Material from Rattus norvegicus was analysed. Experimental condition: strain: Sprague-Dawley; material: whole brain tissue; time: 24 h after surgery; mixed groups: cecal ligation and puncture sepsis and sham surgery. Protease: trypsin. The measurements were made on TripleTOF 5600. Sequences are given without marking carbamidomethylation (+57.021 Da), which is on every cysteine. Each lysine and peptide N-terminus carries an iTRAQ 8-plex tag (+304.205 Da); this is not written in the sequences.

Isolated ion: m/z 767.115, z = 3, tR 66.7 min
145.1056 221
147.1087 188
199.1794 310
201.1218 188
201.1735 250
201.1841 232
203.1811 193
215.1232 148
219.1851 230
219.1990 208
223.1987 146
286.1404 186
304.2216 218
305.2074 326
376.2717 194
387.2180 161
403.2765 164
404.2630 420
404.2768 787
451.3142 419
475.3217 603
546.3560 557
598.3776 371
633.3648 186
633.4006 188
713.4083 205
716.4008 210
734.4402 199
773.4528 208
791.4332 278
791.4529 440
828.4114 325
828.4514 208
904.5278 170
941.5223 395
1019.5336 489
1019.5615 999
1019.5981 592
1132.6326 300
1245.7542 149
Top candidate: VAASTGIDLLLLDDFK
Probability: 0.99
Theoretical neutral mass: 2298.3296 Da
Intensity explained: 51%
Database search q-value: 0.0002
Source protein: Calcium uniporter protein (Mcu, A6K3V1)
Protein's organism: Rattus norvegicus
Precursor neutral mass: 2298.323 Da
Stretches of unproven order: S4-T5
Matched peaks:
b8 1019.56
b1 404.28
b2 475.32
b3 546.36
b6 791.45
y1 451.31
y5 941.52
y2 598.38
b9 1132.63
b6-H2O 773.45
y4 828.45
y3 713.41
b5 734.44
GID internal 286.14
b7 904.53
b10 1245.75